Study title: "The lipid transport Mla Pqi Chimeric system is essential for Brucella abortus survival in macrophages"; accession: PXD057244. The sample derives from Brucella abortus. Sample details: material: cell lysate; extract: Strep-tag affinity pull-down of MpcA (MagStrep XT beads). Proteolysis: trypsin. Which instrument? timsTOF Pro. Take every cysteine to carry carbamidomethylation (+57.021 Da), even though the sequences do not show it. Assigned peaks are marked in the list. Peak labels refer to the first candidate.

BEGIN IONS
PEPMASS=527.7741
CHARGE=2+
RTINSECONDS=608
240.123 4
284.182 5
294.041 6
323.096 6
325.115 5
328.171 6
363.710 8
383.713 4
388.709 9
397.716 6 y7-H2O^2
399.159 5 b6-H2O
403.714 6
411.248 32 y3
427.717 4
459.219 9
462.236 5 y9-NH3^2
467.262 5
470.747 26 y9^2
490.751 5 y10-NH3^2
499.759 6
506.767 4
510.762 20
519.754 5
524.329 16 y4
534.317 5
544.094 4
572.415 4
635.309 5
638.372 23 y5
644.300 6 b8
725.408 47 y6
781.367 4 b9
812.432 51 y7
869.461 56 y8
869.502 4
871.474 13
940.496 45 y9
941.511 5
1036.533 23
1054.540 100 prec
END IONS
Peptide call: GGAGSSNLHVR
Conf.: 99%
PTMs: none
Molecular formula: C42H71N17O15
Precursor error: +2.0 ppm
Intensity explained: 71%
Bonds covered: 8 of 10
Source protein: Ribosomal RNA large subunit methyltransferase E (rlmE, Q578H4)
Observed mass: 1053.534 Da
Stretches of unproven order: V10-R11